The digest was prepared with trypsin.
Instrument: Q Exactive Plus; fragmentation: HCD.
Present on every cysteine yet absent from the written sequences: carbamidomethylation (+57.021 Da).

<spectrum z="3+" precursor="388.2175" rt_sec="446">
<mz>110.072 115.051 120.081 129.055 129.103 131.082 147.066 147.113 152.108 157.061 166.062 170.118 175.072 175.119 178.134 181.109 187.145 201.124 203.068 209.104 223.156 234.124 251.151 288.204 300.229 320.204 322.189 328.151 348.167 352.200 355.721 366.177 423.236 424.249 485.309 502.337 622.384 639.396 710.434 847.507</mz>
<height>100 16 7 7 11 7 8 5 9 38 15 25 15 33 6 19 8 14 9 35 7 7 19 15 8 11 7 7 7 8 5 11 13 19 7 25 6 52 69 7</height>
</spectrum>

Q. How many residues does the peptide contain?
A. Peptide length = 9 residues.

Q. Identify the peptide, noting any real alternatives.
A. SDLHAHK(+86.04)LR 0.90

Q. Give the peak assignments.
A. H immonium = 110.072 | y5 = 710.434 | y4 = 639.396 | internal-HA = 209.104 | y1 = 175.119 | y3 = 502.337 | internal-HA-CO = 181.109 | y6²⁺ = 424.249 | internal-LH = 251.151 | y2 = 288.204 | a2 = 175.072 | internal-AHK(+86.04) = 423.236 | y4²⁺ = 320.204 | internal-DLH = 366.177 | b2 = 203.068 | internal-HK(+86.04) = 352.200 | internal-LHA = 322.189 | y3-NH3 = 485.309 | internal-LH-CO = 223.156 | y5²⁺ = 355.721

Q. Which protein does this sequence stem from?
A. Hemoglobin subunit alpha (Hba, P01942), residues 85 to 93; the same sequence is also encoded elsewhere (other genes: 8).